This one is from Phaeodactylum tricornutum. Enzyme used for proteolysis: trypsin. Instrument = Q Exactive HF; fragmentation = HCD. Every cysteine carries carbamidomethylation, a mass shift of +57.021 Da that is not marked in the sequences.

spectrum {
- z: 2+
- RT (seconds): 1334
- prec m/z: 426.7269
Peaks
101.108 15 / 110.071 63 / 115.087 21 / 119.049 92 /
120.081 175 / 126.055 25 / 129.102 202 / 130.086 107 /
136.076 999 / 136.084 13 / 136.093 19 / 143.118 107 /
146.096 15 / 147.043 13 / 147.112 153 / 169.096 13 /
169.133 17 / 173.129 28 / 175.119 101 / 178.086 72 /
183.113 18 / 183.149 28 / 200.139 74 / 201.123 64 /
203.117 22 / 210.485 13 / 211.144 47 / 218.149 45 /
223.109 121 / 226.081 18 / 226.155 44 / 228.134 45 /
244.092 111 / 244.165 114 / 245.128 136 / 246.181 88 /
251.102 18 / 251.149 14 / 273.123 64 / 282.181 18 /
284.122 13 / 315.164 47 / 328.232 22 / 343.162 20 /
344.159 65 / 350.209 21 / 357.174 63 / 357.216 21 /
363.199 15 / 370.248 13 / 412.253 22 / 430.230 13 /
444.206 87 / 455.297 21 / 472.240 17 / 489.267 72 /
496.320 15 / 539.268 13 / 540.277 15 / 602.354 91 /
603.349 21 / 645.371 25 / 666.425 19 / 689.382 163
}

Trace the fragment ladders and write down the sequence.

Neutral mass 851.439 Da (precursor m/z 426.7269, 2+).

y series, C-terminal residue first, counted from water plus a proton (19.018):
y1 147.112: +128.094 = K
y2 246.181: +99.069 = V
y4 489.267: +243.086 = a gap that fits D + Q, or E + N, or G + W (order open)
y5 602.354: +113.087 = L/I
y6 689.382: +87.028 = S
Final y -> MH+: 163.06 = Y

The steps fix YSL<gap 243.086>VK, where a mass stands for residues that they leave open. L is written for L/I.

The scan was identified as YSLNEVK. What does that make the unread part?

- NE: calculated 243.086, observed 243.086
Total: 851.439 Da calculated, 851.439 Da from the precursor.

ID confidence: 0.98
Assignments: imm Y 136.076; y(1)-H2O 129.102; y(6) 689.382; y(1) 147.112; a(2) 223.109; internal NE 244.092; y(1)-NH3 130.086; y(5) 602.354; y(2) 246.181; internal SLNE 444.206; internal LN-CO 200.139; y(4) 489.267; internal SL 201.123; internal LNE 357.174; internal SLN 315.164; internal LN 228.134; internal SL-CO 173.129; y(3)-H2O 357.216; internal NEV 343.162; b(2) 251.102; internal SL-H2O 183.113; internal NE-H2O 226.081; y(4)-NH3 472.240; imm K 101.108